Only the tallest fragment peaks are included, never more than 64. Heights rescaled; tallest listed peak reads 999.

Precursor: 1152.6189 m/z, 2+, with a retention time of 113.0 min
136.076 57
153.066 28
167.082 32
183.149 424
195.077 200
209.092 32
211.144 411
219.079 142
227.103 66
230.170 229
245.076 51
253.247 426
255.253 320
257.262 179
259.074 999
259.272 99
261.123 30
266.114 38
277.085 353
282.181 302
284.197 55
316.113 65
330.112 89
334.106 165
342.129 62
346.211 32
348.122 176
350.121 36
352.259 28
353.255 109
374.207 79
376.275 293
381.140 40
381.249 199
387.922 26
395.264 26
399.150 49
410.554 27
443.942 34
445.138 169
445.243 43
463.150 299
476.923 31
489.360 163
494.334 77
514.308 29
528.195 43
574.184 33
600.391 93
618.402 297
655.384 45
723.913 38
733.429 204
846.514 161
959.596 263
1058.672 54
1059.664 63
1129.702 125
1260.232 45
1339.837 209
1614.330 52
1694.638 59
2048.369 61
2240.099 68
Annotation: y1 +K(tmt) = 376.275 | y2 +L = 489.360 | y3 +E = 618.402 | y4 +D = 733.429 | y5 +I = 846.514 | y6 +L = 959.596 | y7 +V = 1058.672 | y8 +A = 1129.702 | y10 +PI = 1339.837 | b2 +(ac)-SM(ox) = 277.085 | b3 +A = 348.122 | b4 +D = 463.150 | y3-H2O = 600.391 | b2-H2O = 259.074 | b3-H2O = 330.112 | b4-CH4SO = 399.150 | b4-H2O = 445.138 | b5-CH4SO = 528.195 | b5-H2O = 574.184 | int(PL-CO) = 183.149 | int(EP-H2O) = 209.092 | int(PL) = 211.144 | int(M(ox)A) = 219.079 | int(EP) = 227.103 | int(DE) = 245.076 | int(YP) = 261.123 | int(PIA) = 282.181 | int(IAV) = 284.197 | int(ADE) = 316.113 | int(M(ox)AD) = 334.106 | int(DEP) = 342.129 | int(PLY) = 374.207 | int(PIAV) = 381.249 | int(YPIA) = 445.243 | int(PIAVL) = 494.334 | int(PLYPIA) = 655.384 | imm Y = 136.076 | cleaved tag = 230.170
Shortlist:
1. (ac)-SM(ox)ADEPLYPIAVLIDELK(tmt), 99%
Modified residues: acetylation on the N-terminus, oxidation on M2 and a TMT 6/10/11-plex tag on K18
Chemical formula: C102[13C]4H171N20[15N]O33S
Theoretical neutral mass: 2303.2173 Da
Error: +2.6 ppm
Share of listed intensity explained: 76%
Backbone bonds with an ion: 12 of 17
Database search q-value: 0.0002
Source protein: Phosphatase PP2A regulatory subunit A/Splicing factor 3B subunit 1-like HEAT repeat domain-containing protein (KIW84_066139, A0A9D4WGY5)
Location: 2-19
Protein's organism: Pisum sativum
Order not fixed by the main ion series: S1-M2, E5-Y8, P9-I10

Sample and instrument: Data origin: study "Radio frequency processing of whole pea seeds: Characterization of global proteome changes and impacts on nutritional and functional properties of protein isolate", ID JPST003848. Sample source (organism): Lathyrus oleraceus subsp. oleraceus. Experimental condition: material: seed protein isolate. The peptides result from digestion with trypsin. Acquired on Q Exactive.